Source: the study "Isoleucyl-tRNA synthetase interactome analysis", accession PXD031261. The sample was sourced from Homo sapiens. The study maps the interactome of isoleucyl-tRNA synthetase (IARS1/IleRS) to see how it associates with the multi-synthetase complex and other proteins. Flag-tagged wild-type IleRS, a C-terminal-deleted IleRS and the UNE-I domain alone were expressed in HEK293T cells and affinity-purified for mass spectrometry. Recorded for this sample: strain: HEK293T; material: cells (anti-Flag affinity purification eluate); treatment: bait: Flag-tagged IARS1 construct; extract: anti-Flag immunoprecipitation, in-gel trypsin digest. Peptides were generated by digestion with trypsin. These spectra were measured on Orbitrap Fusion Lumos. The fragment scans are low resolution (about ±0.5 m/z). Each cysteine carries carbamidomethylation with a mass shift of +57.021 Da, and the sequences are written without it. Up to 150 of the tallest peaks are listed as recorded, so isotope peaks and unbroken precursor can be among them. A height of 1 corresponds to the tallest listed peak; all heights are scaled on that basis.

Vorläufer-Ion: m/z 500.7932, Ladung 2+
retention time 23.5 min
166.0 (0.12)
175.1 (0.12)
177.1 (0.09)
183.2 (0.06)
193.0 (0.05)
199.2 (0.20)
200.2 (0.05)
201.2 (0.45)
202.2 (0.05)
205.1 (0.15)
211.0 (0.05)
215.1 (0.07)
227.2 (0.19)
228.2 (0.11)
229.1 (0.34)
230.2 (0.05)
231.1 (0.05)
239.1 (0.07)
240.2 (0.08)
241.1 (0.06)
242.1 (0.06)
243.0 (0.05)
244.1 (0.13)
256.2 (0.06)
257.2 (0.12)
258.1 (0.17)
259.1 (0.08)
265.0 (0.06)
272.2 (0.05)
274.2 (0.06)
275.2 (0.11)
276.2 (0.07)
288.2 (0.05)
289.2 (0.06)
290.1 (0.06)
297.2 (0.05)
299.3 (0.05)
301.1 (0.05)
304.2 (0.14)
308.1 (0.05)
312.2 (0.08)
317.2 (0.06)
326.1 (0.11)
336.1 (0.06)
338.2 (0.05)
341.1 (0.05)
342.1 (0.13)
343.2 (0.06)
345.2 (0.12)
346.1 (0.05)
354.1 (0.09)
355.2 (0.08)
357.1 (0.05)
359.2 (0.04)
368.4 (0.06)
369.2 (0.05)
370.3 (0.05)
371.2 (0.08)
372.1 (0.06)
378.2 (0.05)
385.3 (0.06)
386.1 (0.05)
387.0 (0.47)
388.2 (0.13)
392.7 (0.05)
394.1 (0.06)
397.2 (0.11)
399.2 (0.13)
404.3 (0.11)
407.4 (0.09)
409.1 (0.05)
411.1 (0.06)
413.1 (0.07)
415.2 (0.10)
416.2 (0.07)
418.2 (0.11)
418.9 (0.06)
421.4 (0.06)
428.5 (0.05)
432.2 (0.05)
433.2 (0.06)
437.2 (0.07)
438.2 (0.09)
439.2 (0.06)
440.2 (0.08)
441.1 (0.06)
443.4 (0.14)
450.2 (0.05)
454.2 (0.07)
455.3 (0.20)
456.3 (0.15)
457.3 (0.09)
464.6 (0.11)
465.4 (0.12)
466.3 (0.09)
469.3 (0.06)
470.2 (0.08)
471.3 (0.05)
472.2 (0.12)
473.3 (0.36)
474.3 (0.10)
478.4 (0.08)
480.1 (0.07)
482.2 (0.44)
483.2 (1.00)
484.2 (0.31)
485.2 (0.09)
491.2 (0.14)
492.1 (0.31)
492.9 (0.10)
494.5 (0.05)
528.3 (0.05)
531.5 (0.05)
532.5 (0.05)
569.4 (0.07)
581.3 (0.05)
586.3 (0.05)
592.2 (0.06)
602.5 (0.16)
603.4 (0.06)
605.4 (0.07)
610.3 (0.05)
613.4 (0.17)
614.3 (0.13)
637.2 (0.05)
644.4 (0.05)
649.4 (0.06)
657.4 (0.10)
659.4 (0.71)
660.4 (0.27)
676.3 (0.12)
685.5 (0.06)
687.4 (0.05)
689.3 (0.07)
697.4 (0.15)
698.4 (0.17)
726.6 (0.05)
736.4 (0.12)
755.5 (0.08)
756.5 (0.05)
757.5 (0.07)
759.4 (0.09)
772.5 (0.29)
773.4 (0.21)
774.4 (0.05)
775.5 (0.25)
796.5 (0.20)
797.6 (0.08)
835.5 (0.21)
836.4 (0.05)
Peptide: DILGSQLVR
Match probability: 0.99
Theoretical neutral mass: 999.5713 Da
Explained intensity: 22%
Bond coverage: 6 of 8
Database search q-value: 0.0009
From protein: Cilia- and flagella-associated protein 58 (CFAP58, Q5T655)
Species: Homo sapiens
Neutral mass: 999.572 Da
Fragment assignments: 175.1: y1 | 274.2: y2 | 602.5: y5 | 659.4: y6 | 772.5: y7 | 387.0: y7++ | 443.4: y8++ | 229.1: b2 | 342.1: b3 | 399.2: b4 | 257.2: y2-NH3 | 201.2: a2 | 492.1: prec-H2O++ | 603.4: y5 iso1 | 660.4: y6 iso1